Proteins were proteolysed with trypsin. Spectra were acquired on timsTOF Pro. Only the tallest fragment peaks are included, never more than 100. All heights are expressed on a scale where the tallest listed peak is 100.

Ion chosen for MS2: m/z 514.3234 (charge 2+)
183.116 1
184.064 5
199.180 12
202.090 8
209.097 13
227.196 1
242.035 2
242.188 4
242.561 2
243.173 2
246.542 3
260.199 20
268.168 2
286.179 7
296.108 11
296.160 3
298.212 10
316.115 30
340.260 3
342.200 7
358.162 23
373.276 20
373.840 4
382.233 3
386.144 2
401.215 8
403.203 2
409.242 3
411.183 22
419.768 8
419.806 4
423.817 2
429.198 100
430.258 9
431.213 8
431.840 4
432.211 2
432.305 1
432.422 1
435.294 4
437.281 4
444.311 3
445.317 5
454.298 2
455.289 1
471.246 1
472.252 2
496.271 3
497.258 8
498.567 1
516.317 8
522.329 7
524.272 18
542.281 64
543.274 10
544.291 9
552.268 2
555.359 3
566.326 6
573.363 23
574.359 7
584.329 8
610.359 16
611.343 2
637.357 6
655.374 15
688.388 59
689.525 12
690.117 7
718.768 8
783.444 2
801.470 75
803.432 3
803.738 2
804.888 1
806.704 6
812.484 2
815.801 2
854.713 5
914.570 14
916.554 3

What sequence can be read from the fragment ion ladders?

With a charge of 2+, the precursor at m/z 514.3234 amounts to 1026.632 Da as a neutral molecule.

y series (read from the C-terminus; start 19.018, water plus a proton):
y2 260.199: +241.181 = perhaps K + L/I (order unknown)
y3 373.276: +113.077 = L/I
y4 444.311: +71.035 = A
y5 573.363: +129.052 = E
y6 688.388: +115.025 = D
y7 801.470: +113.082 = L/I
y8 914.570: +113.100 = L/I
End of the y ladder to MH+: 113.07 = L/I

b series, N-terminal end first, starting from the mass of a proton (1.007):
b 340.260: +339.253 = an unassigned stretch
b 455.289: +115.029 = D
b 584.329: +129.040 = E
b 655.374: +71.045 = A
The gap from the last b ion to the whole peptide (MH+, less water) is 354.25, which corresponds to an unassigned stretch

Sequence with mass gaps: LLLDEAL[241.181]. Mass does not tell L from I, so L stands for either.

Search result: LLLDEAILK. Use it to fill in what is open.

Gap 241.181 -> LK (241.179)
Total: 1026.632 Da calculated, 1026.632 Da from the precursor.

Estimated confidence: confident
Peak labels: 429.198 internal LDEA | 801.470 y7 | 688.388 y6 | 316.115 internal DEA | 573.363 y5 | 358.162 internal LDE | 260.199 y2 | 373.276 y3 | 655.374 b6 | 914.570 y8 | 199.180 a2 | 298.212 internal AIL | 584.329 b5 | 637.357 b6-H2O | 566.326 b5-H2O | 242.188 y2-H2O | 437.281 b4-H2O | 555.359 y5-H2O | 340.260 b3 | 444.311 y4 | 243.173 y2-NH3 | 455.289 b4 | 471.246 internal LLDE